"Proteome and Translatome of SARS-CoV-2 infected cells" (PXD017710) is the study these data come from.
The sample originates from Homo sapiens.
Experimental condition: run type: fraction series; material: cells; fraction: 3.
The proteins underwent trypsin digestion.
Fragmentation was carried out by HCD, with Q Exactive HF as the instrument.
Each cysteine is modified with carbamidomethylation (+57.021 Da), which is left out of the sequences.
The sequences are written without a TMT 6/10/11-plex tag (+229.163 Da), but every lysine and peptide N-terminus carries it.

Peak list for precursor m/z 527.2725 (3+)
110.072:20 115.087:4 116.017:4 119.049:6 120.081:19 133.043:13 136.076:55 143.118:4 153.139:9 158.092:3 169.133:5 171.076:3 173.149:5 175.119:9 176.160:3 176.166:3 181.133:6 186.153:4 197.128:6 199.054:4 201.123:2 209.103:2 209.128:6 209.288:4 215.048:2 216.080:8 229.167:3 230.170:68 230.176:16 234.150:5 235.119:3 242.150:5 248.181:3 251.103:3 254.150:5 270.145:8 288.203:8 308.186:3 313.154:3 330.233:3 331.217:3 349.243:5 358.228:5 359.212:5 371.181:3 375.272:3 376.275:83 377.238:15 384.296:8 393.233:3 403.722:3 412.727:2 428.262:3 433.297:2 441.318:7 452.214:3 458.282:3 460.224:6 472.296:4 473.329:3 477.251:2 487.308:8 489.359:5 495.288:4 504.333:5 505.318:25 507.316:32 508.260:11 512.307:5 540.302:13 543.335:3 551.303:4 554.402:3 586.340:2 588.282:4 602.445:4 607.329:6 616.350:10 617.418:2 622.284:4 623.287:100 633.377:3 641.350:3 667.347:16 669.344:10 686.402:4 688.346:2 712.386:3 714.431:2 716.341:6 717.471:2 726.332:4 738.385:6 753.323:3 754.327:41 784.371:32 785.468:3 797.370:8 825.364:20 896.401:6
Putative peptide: FYEDYQEK
Certainty: secure
Formula: C68[13C]8H108N12[15N]2O22
Monoisotopic mass: 1578.7972 Da
Mass error: -0.9 ppm
Matched intensity: 38%
Bond coverage: 7 of 7
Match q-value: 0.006
From protein: ATPase family gene 2 protein homolog A (AFG2A, Q8NB90)
Residues: 880-887
Taxon: Homo sapiens
Residues whose order the peaks leave open: none
Peak identities:
376.275	y1
230.170	whole tag
136.076	imm(Y)
784.371	b4
505.318	y2
120.081	imm(F)
377.238	b1
540.302	b2
616.350	y3-NH3
669.344	b3
487.308	y2-H2O
349.243	a1
512.307	a2
633.377	y3
641.350	a3
308.186	y3-H2O++